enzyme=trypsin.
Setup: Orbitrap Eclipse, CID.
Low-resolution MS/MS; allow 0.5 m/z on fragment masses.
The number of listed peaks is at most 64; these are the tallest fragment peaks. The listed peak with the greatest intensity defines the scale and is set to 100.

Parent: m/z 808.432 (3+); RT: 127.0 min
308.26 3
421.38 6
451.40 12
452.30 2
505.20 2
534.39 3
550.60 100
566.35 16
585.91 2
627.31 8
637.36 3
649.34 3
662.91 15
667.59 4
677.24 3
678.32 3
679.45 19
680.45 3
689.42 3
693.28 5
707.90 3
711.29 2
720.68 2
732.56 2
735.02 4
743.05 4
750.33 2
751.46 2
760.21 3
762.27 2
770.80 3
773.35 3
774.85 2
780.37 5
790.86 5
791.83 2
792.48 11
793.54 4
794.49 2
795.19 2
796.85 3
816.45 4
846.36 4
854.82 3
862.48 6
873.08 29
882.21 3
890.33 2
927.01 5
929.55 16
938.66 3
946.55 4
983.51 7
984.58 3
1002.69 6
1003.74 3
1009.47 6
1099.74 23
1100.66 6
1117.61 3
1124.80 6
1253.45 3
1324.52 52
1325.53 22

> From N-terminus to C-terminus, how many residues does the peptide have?
It contains 15 residues.

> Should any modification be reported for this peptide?
Yes, the peptide bears a TMTpro tag on the N-terminus, carbamidomethylation on C1 and a TMTpro tag on K15.

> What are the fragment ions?
y1 +K[TMTpro] at 451.40 | y2 +D at 566.35 | y3 +L at 679.45 | y4 +L at 792.48 | y6 +PI at 1002.69 | y7 +P at 1099.74 | y7^2+ at 550.60 | y8^2+ +A at 585.91 | y10^2+ +DE at 707.90 | b4 at 862.48 | b5 +F at 1009.47 | b7^2+ +DE at 627.31 | b8 +A at 1324.52 | b8^2+ at 662.91 | b11^2+ +PPI at 816.45 | b12^2+ +L at 873.08 | b13^2+ +L at 929.55 | b2-18 at 534.39 | y1 M+1 at 452.30 | y3 M+1 at 680.45 | y4 M+1 at 793.54 | y6 M+1 at 1003.74 | y7 M+1 at 1100.66 | b8 M+1 at 1325.53

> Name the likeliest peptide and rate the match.
1. [TMTpro]-C[Carbamidomethyl]SYFFDEAPPILLDK[TMTpro] (confidence 0.99)